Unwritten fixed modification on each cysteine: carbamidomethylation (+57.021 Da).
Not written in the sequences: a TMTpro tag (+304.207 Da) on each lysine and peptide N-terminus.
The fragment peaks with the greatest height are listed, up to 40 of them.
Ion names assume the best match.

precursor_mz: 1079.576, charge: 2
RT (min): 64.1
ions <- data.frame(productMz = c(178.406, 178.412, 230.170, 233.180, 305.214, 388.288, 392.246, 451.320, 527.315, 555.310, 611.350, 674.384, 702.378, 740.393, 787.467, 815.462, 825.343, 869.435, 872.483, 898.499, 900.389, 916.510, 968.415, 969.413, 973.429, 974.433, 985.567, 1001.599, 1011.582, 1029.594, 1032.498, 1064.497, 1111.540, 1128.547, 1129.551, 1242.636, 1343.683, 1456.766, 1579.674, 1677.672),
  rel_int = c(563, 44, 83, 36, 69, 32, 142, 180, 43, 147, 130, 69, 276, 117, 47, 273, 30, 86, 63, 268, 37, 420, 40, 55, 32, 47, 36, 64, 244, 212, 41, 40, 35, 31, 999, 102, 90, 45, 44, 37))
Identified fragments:
tag ion 305.21
b1 392.25
y1 451.32
a2 527.32
b2 555.31
y2 611.35
a3 674.38
b3 702.38
y3 740.39
a4 787.47
b4 815.46
y4 869.44
b5-H2O 898.50
b5 916.51
a6 1001.60
b6-H2O 1011.58
b6 1029.59
y5 1032.50
y6-H2O 1111.54
y6 1129.55
y7 1242.64
y8 1343.68
y9 1456.77
Sequence: SYFLTIPYEECK
Reliability: 0.99
Competing matches: -
Theoretical neutral mass: 2157.1313 Da
Intensity explained: 77%
Bonds covered: 11 of 11
Residues the ladder does not order: none

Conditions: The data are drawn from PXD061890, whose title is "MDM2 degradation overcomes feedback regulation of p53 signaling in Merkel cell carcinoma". Sample: Homo sapiens. The digest was prepared with trypsin. Which instrument and fragmentation? Orbitrap Fusion Lumos and HCD.